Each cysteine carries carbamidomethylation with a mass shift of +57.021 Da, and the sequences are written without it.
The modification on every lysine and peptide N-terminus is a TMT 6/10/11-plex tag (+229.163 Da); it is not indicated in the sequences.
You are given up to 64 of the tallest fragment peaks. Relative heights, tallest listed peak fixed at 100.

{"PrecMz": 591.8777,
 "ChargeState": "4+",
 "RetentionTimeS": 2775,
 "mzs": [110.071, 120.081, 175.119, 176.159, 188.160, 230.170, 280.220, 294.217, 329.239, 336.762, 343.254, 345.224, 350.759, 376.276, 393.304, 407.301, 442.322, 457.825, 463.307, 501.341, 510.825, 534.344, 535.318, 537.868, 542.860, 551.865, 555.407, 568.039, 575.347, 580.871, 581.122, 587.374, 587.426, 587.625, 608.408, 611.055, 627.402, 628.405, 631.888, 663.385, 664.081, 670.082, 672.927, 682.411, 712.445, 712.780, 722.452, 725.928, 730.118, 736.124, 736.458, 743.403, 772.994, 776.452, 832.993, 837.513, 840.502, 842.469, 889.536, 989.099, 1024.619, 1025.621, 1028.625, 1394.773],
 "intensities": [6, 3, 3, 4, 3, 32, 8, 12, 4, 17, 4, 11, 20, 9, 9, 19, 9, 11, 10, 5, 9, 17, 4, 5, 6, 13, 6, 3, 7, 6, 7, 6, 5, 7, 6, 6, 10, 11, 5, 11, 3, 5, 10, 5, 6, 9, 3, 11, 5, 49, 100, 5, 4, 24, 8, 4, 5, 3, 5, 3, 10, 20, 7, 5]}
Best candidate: KIITSTLEKEASK - very high, 99%
Chemical formula: C95[13C]16H194N20[15N]4O30; Intensity explained: 43%; Cleavages seen: 12 of 12; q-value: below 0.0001; Protein: Peroxisomal bifunctional enzyme (Ehhadh, Q9DBM2); Position in protein: 336-348; Precursor neutral mass: 2363.482 Da; Order not fixed by the main ion series: none
Fragment annotation:
m/z 376.28: y1 +K
m/z 463.31: y2 +S
m/z 534.34: y3 +A
m/z 663.39: y4 +E
m/z 510.83: y5++ +K
m/z 575.35: y6++ +E
m/z 631.89: y7++ +L
m/z 682.41: y8++ +T
m/z 725.93: y9++ +S
m/z 776.45: y10++ +T
m/z 832.99: y11++ +I
m/z 889.54: y12++ +I
m/z 587.43: b1 +K
m/z 294.22: b1++
m/z 350.76: b2++ +I
m/z 407.30: b3++ +I
m/z 457.83: b4++ +T
m/z 501.34: b5++ +S
m/z 551.87: b6++ +T
m/z 608.41: b7++ +L
m/z 672.93: b8++ +E
m/z 568.04: b9+++ +K
m/z 611.06: b10+++ +E
m/z 542.86: b6-H2O++
m/z 587.37: p-H2O++++
m/z 587.63: p-NH3++++
m/z 230.17: whole tag

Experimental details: The biological source of the sample is Mus musculus. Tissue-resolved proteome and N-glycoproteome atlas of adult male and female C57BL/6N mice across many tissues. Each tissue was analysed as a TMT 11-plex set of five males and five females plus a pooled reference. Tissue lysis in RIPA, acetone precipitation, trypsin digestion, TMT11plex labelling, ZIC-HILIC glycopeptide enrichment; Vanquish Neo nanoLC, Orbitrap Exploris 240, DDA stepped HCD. The sample: strain: C57BL/6N; sex: male and female mixed in TMT set. Cleavage enzyme: trypsin. The measurements used Orbitrap Exploris 240 as the mass spectrometer and HCD for fragmentation.